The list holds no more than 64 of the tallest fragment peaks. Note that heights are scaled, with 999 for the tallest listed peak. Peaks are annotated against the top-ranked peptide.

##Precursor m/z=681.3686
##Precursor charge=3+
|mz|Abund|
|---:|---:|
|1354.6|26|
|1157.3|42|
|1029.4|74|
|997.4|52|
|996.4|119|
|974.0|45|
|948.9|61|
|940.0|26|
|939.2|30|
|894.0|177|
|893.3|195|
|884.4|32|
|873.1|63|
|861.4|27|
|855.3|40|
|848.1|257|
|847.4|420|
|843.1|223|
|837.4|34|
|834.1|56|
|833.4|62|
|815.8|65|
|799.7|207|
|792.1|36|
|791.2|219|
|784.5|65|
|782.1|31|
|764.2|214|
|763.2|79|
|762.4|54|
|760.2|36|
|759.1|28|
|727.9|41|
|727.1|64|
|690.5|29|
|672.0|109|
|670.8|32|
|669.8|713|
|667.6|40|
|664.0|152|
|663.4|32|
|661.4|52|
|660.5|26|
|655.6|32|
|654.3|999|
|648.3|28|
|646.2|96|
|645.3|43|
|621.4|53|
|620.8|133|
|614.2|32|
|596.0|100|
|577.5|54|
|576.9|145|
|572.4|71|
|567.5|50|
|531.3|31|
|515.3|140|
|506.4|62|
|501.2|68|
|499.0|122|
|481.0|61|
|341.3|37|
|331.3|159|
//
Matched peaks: 331.3 y3, 499.0 y10++, 501.2 y5, 576.9 y11++, 596.0 y18+++, 620.8 b12-H2O++, 645.3 b6-H2O, 646.2 b6-NH3, 654.3 y7-NH3, 663.4 b6, 690.5 y14++, 764.2 y15++, 784.5 y8, 799.7 y16++ or b16++, 843.1 y17++, 847.4 b17-H2O++, 893.3 y18++, 996.4 y10, 997.4 y10 isotope
Matches:
#1 QQTSAM[+15.9949]GGLRPDLVAGIPSK, probability 0.99
Modified residues: oxidation on M6
Explained intensity: 50%
Backbone bonds with an ion: 9 of 19
Neutral mass: 2041.084 Da

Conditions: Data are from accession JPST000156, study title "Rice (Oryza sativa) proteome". Biological source: Oryza sativa. Sample conditions: material: undifferentiated cultured cells; extract: tryptic digest; fraction: IEF fraction 5. Protein digestion was performed with trypsin. Mass spectrometer used: LTQ Orbitrap. Fragments were measured at unit resolution, so match them within 0.5 m/z.